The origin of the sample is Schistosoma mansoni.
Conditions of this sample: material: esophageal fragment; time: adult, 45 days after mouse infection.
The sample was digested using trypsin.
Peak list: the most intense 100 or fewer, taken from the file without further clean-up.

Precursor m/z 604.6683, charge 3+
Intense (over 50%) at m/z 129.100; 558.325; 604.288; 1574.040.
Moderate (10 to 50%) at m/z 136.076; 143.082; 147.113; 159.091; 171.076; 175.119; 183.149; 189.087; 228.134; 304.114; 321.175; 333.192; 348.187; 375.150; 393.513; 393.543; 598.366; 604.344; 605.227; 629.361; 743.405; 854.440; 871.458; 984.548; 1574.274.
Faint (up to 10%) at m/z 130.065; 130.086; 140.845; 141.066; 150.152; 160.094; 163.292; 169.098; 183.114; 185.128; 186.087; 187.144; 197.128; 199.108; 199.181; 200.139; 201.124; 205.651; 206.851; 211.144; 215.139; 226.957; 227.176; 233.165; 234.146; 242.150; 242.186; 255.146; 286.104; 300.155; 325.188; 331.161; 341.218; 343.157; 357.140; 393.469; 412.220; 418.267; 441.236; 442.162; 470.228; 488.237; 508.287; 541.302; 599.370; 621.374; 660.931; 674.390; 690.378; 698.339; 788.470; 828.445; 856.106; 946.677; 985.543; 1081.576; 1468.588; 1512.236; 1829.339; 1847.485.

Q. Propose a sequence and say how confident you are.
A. STDAILNILQNAPINSK (0.99)

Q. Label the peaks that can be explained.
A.
y1: 147.113
y2: 234.146
y3: 348.187
y5: 558.325
y6: 629.361
y7: 743.405
y8: 871.458
y9: 984.548
b2: 189.087
b3: 304.114
b4: 375.150
b5: 488.237
b8: 828.445
y1-NH3: 130.086
y3-NH3: 331.161
y5-NH3: 541.302
y8-NH3: 854.440
b2-H2O: 171.076
b3-H2O: 286.104
b4-H2O: 357.140
b5-H2O: 470.228
b7-NH3: 698.339
internal AP: 169.098
internal PI-CO: 183.149
internal AI: 185.128
internal NA: 186.087
internal IL-CO: 199.181
internal LN-CO: 200.139
internal PI: 211.144
internal IL: 227.176
internal LN: 228.134
internal LQ: 242.150
internal DAI: 300.155
internal PIN: 325.188
internal ILN: 341.218
internal PINS: 412.220
y9 M+1: 985.543